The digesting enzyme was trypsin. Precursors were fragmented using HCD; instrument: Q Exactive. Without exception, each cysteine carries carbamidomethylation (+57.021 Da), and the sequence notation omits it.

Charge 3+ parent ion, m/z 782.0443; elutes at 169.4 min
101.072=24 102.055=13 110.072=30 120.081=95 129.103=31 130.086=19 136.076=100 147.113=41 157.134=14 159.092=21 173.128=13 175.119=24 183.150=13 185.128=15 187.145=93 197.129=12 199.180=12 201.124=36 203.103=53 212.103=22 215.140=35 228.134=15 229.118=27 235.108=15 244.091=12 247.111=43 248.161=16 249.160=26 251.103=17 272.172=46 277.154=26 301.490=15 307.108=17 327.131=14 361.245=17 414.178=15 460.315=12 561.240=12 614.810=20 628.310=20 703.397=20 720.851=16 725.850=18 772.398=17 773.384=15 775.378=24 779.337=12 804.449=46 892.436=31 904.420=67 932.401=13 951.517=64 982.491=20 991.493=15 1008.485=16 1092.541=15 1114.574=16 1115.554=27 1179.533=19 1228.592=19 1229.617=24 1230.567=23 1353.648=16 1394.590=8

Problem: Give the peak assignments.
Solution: 102.055 = immonium E; 110.072 = immonium H; 120.081 = immonium F; 129.103 = y1-H2O; 130.086 = y1-NH3; 136.076 = immonium Y; 147.113 = y1; 187.145 = a2; 197.129 = b2-H2O; 201.124 = EV-CO internal; 212.103 = PN internal; 215.140 = b2; 229.118 = EV internal; 244.091 = NE internal; 248.161 = y2; 327.131 = PND internal; 361.245 = y3; 414.178 = EFH internal; 460.315 = y4; 628.310 = b5; 703.397 = y6; 720.851 = y12²⁺; 775.378 = b6; 804.449 = y7; 904.420 = b7; 951.517 = y8; 1114.574 = y9; 1229.617 = y10

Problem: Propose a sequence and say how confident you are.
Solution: {"TLEFHFEPNDYFTNEVLTK": "99%"}

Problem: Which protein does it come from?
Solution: Nucleosome assembly protein 1 like 1 (NAP1L1, E1BZS2, Gallus gallus), residues 214 to 232; the same sequence is also encoded elsewhere (other genes: 2).